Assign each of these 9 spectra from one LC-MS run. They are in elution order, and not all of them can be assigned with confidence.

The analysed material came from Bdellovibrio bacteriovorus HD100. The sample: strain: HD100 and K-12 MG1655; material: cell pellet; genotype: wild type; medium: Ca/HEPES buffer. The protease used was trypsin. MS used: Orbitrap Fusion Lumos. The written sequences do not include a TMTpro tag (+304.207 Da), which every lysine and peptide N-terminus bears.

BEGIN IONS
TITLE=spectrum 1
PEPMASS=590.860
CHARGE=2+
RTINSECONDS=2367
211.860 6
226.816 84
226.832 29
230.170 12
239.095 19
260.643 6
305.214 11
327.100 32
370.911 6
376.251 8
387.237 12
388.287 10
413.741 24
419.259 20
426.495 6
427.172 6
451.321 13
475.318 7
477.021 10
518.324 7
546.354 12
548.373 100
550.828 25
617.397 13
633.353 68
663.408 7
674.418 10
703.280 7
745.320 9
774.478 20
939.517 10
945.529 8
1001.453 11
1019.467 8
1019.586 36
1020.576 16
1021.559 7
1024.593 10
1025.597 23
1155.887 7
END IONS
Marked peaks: -
Potential peptides: none found

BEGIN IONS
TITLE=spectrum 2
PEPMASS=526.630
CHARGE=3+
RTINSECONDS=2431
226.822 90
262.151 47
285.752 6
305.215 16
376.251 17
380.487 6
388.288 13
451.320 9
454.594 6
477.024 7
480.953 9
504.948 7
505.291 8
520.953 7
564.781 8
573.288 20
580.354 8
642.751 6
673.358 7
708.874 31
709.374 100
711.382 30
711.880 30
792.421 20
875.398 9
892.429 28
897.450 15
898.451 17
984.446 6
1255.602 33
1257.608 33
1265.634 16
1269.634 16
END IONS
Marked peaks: -
Potential peptides: no peptide assigned

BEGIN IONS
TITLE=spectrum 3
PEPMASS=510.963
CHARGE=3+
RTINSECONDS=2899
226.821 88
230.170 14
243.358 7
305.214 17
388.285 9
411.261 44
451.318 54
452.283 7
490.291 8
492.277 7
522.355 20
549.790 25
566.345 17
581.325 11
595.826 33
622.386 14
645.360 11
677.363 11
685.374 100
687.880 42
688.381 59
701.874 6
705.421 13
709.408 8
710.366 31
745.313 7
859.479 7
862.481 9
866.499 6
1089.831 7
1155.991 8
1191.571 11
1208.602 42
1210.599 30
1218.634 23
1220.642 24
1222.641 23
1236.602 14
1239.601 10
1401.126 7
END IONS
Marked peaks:
y1+: 451.318
y2+: 566.345
y4++: 411.261
b1+: 452.283
b2+: 581.325
b3+: 710.366
y3-NH3+: 705.421
intact tag: 305.214
Potential peptides:
1) FEEVRDK (high, 85%)
Chemical formula: C56[13C]14H113N13[15N]4O20
Calculated monoisotopic mass: 1529.8699 Da
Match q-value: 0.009

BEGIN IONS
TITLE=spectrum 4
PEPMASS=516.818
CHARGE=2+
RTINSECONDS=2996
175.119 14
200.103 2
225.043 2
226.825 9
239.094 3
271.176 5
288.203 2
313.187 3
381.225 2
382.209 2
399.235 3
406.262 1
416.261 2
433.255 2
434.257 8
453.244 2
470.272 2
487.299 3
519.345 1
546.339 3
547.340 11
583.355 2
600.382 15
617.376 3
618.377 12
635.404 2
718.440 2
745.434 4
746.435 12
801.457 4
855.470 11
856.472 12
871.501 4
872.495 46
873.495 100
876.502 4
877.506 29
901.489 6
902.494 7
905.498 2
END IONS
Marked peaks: -
Potential peptides: none found

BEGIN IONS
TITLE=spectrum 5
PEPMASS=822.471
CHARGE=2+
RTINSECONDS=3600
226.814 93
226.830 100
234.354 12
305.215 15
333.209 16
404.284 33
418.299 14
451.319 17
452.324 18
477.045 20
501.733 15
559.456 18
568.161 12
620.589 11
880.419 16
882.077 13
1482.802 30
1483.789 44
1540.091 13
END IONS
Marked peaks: -
Potential peptides: no peptide assigned

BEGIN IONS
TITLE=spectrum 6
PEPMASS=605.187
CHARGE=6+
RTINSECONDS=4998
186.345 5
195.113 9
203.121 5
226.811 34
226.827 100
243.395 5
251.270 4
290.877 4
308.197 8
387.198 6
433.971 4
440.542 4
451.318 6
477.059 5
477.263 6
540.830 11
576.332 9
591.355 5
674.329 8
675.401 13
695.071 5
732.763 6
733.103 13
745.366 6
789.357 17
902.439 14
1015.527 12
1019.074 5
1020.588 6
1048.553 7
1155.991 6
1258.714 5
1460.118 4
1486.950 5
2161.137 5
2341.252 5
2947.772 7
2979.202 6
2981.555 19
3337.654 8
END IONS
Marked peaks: -
Potential peptides: none found

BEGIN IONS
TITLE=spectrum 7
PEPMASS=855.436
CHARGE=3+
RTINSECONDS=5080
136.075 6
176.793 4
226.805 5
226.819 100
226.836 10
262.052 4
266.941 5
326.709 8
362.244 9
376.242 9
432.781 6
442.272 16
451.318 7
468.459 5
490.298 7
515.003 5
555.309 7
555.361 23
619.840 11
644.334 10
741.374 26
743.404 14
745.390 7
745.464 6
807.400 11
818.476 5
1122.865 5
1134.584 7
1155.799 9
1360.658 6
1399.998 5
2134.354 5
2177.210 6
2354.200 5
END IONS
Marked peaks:
y7+: 807.400
b1+: 442.272
b2+: 555.361
b3++: 326.709
b4++: 376.242
b5++: 432.781
b6++: 490.298
b10++: 741.374
y6-CH4SO+: 644.334
y7-CH4SO+: 743.404
y10-CH4SO+: 1134.584
Imm-Y: 136.075
Potential peptides:
1) HLPVLDEEEDYIVGM[Oxidation]LSER (high, 90%)
Chemical formula: C106[13C]7H179N25[15N]2O38S
Calculated monoisotopic mass: 2563.2801 Da
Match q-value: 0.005

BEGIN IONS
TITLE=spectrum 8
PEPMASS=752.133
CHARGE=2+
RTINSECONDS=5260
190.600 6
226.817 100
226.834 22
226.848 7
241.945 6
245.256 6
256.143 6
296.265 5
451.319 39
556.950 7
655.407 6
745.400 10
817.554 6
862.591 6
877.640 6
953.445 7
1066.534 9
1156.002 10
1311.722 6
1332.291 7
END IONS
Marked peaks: -
Potential peptides: no peptide assigned

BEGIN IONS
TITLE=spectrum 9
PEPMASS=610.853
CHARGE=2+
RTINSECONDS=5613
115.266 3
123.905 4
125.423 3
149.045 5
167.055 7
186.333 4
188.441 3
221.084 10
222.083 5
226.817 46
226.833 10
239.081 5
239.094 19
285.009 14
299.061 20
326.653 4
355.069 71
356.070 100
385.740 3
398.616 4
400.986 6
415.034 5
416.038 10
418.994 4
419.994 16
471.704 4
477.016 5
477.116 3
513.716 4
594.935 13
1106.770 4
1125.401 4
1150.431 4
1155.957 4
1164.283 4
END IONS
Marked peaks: -
Potential peptides: no reliable match